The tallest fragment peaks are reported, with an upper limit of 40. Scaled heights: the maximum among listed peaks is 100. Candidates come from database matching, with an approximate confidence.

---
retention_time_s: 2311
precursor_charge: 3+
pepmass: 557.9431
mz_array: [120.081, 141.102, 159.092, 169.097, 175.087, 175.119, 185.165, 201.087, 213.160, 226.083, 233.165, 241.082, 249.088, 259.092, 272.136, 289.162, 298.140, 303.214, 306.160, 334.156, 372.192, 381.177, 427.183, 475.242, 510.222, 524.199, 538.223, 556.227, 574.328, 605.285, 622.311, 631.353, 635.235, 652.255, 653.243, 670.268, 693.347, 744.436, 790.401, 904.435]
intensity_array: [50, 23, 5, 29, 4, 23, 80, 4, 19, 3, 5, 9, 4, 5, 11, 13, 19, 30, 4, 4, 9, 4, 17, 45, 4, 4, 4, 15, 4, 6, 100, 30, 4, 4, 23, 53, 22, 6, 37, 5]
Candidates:
- VIPAEEENPAFWNR (0.99)
PTMs: none
Molecular formula: C76H110N20O23
Intensity explained: 81%
Cleavages seen: 8 of 13
Species: Homo sapiens
Precursor neutral mass: 1670.807 Da
Peak identities:
* 120.081 = imm. F
* 141.102 = int PA-CO
* 159.092 = imm. W
* 169.097 = int PA
* 175.119 = y1
* 185.165 = a2
* 201.087 = int AE
* 213.160 = b2
* 241.082 = int EE-H2O
* 259.092 = int EE
* 272.136 = y2-NH3
* 289.162 = y2
* 298.140 = int PAE
* 306.160 = int FW-CO
* 334.156 = int FW
* 427.183 = int PAEE
* 475.242 = y3
* 556.227 = int PAEEE
* 605.285 = y4-NH3
* 622.311 = y4
* 670.268 = int PAEEEN
* 693.347 = y5
* 790.401 = y6
* 904.435 = y7

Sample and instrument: The sample derives from Homo sapiens. Spectra were acquired by HCD fragmentation.